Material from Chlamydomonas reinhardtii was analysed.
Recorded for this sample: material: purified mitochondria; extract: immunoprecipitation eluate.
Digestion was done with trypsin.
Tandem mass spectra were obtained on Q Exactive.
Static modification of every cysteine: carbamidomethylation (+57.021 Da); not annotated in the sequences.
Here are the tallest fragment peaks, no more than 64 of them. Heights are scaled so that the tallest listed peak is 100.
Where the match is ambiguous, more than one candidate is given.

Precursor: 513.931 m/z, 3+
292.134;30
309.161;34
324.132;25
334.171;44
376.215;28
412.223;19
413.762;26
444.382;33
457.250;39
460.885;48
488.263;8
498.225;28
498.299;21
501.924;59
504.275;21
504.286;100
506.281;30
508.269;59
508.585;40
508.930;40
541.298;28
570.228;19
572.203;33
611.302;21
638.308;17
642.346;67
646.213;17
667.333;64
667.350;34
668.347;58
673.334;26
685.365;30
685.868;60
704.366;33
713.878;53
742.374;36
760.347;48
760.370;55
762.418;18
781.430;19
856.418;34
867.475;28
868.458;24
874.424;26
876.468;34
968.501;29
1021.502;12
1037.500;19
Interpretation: GGGSANKTSLYQQTK [very likely, 90%]
Theoretical neutral mass: 1538.7689 Da
Share of listed intensity explained: 22%
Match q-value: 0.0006
Taxon: Chlamydomonas reinhardtii
Order not shown by the fragments: G1-K7, Q13-K15
Peak identities:
m/z 667.333: y5+
m/z 760.347: b9+
m/z 334.171: y5++
m/z 856.418: b10-NH3+
m/z 704.366: y13-H2O++
m/z 968.501: y8+
m/z 376.215: y3+
m/z 673.334: b8+
m/z 504.275: y4+
m/z 762.418: y6-H2O+
m/z 638.308: b13-NH3++